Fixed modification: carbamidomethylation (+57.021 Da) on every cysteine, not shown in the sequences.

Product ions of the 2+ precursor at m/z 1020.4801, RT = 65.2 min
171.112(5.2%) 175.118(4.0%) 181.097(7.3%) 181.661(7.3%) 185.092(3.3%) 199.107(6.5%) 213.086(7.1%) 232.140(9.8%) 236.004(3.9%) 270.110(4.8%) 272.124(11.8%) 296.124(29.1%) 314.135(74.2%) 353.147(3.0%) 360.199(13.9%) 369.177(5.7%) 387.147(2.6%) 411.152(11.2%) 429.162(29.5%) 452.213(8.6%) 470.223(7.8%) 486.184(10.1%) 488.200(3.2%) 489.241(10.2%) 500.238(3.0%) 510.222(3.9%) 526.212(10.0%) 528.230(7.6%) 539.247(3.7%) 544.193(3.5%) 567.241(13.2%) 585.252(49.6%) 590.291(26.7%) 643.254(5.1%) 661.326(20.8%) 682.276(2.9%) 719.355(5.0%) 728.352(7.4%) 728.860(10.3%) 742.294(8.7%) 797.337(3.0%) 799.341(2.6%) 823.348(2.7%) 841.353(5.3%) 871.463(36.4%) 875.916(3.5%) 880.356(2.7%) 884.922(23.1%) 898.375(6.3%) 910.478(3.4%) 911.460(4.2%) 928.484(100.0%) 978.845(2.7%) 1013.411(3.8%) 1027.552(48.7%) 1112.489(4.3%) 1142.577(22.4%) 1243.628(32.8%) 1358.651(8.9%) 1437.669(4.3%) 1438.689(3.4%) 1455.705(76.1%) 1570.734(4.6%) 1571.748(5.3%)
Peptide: VGDPTDPDTDVGPLATEQGR
Confidence: 0.99
PTMs: none
Chemical formula: C84H134N24O35
Calculated monoisotopic mass: 2038.9443 Da
Mass error: +0.6 ppm
Matched intensity: 89%
Backbone bonds with an ion: 16 of 19
Organism: Mycobacterium tuberculosis
Precursor neutral mass: 2038.946 Da
Order not fixed by the main ion series: V1-D3, P13-L14
Labelled peaks: y1 (175.118), y2 (232.140), y3 (360.199), y4 (489.241), y5 (590.291), y6 (661.326), y8 (871.463), y9 (928.484), y10 (1027.552), y11 (1142.577), y12 (1243.628), y13 (1358.651), y14 (1455.705), y14^2 (728.352), y15 (1570.734), y17^2 (884.922), b3 (272.124), b4 (369.177), b5 (470.223), b6 (585.252), b8 (797.337), b9 (898.375), b10 (1013.411), y9-H2O (910.478), y9-NH3 (911.460), y14-NH3 (1438.689), y14-H2O^2 (719.355), y17-H2O^2 (875.916), b5-H2O (452.213), b6-H2O (567.241), int. PT-CO (171.112), int. PT-H2O (181.097), int. DP-CO (185.092), int. PT (199.107), int. DP (213.086), int. GDP (270.110), int. DPT-H2O (296.124), int. DPT (314.135), int. DPTD (429.162), int. PTDPD (526.212), int. PDTDV (528.230), y14^2+i (728.860), y15+i (1571.748)

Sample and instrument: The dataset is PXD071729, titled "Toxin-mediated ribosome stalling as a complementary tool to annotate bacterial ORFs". Taxonomy: Mycobacterium tuberculosis H37Rv. Proteolysis was carried out with trypsin. Note that the instrument was Orbitrap Eclipse.